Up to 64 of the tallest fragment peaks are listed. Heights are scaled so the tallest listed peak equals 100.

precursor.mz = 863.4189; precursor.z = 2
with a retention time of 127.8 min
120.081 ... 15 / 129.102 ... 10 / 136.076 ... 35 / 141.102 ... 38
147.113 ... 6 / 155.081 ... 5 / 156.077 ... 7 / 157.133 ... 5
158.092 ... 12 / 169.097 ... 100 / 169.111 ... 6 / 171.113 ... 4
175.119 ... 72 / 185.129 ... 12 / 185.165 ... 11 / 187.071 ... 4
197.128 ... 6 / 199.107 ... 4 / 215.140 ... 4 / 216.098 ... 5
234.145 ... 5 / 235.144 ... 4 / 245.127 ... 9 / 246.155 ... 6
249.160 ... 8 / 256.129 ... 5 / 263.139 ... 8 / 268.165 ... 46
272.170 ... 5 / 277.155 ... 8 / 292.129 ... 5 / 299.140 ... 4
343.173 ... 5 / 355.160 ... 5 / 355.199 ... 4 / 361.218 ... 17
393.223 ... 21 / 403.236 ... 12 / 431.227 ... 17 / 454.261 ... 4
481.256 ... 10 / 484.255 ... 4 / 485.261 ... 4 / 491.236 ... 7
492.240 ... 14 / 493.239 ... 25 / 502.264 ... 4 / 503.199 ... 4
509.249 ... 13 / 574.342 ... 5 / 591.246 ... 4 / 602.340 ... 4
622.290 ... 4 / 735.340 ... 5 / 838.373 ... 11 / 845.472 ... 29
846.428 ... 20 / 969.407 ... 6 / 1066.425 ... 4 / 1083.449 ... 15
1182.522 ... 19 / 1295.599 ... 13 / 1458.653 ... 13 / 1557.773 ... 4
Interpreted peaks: 175.119 is y1, 246.155 is y2, 393.223 is y3, 622.290 is y5, 838.373 is y7, 969.407 is y8, 1083.449 is y9, 1182.522 is y10, 1295.599 is y11, 1458.653 is y12, 169.097 is b2, 268.165 is b3, 431.227 is b4, 158.092 is y1-NH3, 1066.425 is y9-NH3, 141.102 is a2, 171.113 is int AV, 235.144 is int VY-CO, 249.160 is int YL-CO, 263.139 is int VY, 277.155 is int YL, 120.081 is Imm-F, 136.076 is Imm-Y
Candidates:
1. PAVYLVNMSENDFAR, probability 99%
Calculated mass: 1724.8192 Da
Matched intensity: 60%
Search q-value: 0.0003

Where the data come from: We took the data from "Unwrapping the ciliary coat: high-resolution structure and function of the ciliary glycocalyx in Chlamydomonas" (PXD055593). The specimen is from Chlamydomonas reinhardtii. Experimental condition: strain: M32; genotype: wild type; material: isolated cilia. Cleaved with trypsin. The instrument in this experiment was Q Exactive HF; ions were fragmented by HCD.